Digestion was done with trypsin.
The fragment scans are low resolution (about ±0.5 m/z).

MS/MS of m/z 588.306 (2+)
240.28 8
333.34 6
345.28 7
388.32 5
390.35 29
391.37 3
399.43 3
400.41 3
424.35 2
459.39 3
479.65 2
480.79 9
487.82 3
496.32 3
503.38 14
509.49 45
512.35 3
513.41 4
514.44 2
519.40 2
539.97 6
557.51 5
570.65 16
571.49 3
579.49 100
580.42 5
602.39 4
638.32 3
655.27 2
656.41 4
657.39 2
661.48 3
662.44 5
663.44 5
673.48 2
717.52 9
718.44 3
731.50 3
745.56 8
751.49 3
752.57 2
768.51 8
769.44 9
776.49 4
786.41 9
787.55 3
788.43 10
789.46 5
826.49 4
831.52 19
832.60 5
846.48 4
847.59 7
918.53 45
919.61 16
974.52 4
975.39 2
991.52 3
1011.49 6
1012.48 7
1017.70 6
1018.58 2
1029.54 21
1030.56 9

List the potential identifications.
- GTVSNDVLGWK (near certain)

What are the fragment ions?
precursor-H2O^2	579.49
y(8)	918.53
y(9)^2	509.49
y(3)	390.35
b(10)	1029.54
y(7)	831.52
y(8)+i	919.61
y(4)	503.38
b(10)+i	1030.56
b(8)-NH3	769.44
y(6)	717.52
b(8)	786.41
b(3)-H2O	240.28
b(8)-H2O	768.51
b(10)-NH3	1012.48
b(4)	345.28
y(2)	333.34
y(9)	1017.70
b(10)-H2O	1011.49
y(7)+i	832.60
y(5)	602.39
b(9)-NH3	826.49
b(7)-NH3	656.41
b(8)+i	787.55
y(6)+i	718.44
b(5)	459.39
y(3)+i	391.37
b(7)	673.48
b(7)-NH3+i	657.39
y(9)+i	1018.58

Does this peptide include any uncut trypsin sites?
Count: 0.

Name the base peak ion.
m/z 579.49 is identified as precursor-H2O^2, representing the whole peptide after loss of water.